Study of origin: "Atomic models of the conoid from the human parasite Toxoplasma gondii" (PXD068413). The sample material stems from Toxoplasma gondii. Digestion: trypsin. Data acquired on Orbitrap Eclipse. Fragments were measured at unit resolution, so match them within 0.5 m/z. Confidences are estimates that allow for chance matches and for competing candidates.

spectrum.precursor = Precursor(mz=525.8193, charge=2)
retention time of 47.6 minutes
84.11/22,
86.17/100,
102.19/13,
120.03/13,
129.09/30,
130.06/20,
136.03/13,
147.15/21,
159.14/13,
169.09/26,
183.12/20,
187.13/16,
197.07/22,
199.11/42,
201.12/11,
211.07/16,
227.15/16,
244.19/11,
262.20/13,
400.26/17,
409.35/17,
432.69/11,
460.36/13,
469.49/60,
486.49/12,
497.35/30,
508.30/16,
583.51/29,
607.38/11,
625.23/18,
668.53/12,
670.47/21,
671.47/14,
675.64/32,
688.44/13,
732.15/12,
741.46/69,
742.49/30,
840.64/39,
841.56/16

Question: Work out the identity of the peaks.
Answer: 183.12: a2 | 211.07: b2 | 469.49: y9^2+ | 486.49: y4 | 583.51: y5 | 670.47: y6 | 741.46: y7 | 742.49: y7 13C | 840.64: y8 | 841.56: y8 13C

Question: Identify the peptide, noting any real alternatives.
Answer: {"LPVASPTLPR": 0.99}

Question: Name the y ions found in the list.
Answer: y4, y5, y6, y7, y8 and y9.

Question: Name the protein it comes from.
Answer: Uncharacterized protein (TGME49_239800, S8F4N2), residues 193 to 202.